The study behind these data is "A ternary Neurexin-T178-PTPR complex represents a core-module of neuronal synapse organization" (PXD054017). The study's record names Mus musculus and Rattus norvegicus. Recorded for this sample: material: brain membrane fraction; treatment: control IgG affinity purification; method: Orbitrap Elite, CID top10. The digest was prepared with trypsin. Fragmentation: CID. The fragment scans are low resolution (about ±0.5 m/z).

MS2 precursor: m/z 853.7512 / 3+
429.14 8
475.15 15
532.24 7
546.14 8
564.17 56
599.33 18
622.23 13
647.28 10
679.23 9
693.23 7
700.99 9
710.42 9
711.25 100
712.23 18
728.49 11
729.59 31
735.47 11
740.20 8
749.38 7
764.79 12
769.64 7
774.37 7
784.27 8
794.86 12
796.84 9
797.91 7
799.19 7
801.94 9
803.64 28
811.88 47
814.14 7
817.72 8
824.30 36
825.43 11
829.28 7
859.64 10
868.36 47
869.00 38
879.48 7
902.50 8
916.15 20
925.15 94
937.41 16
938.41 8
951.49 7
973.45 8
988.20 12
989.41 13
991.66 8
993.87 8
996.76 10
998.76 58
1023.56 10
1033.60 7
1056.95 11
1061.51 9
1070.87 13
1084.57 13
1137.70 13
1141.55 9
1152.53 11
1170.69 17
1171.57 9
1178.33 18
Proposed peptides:
- N[Deamidated]SLLGIEGANSIFTGFLLFPDM[Oxidation]DA | leaning, 80%
Measured neutral mass: 2558.232 Da
Annotation:
429.14 8 b4
475.15 15 none
532.24 7 none
546.14 8 y5-H2O
564.17 56 y5
599.33 18 b6
622.23 13 none
647.28 10 none
679.23 9 none
693.23 7 y6-H2O
700.99 9 b14-H2O(2+)
710.42 9 none
711.25 100 y6
712.23 18 y6 isotope
728.49 11 b7
729.59 31 b15-H2O(2+)
735.47 11 none
740.20 8 none
749.38 7 none
764.79 12 none
769.64 7 none
774.37 7 none
784.27 8 none
794.86 12 none
796.84 9 none
797.91 7 none
799.19 7 none
801.94 9 none
803.64 28 none
811.88 47 b16(2+)
814.14 7 none
817.72 8 none
824.30 36 y7
825.43 11 y7 isotope
829.28 7 none
859.64 10 b17-H2O(2+)
868.36 47 b17(2+)
869.00 38 none
879.48 7 none
902.50 8 none
916.15 20 b18-H2O(2+)
925.15 94 b18(2+)
937.41 16 y8
938.41 8 y8 isotope
951.49 7 none
973.45 8 none
988.20 12 none
989.41 13 none
991.66 8 none
993.87 8 none
996.76 10 none
998.76 58 b19(2+)
1023.56 10 none
1033.60 7 none
1056.95 11 none
1061.51 9 none
1070.87 13 none
1084.57 13 y9
1137.70 13 none
1141.55 9 y10
1152.53 11 b12-H2O
1170.69 17 none
1171.57 9 none
1178.33 18 b22(2+)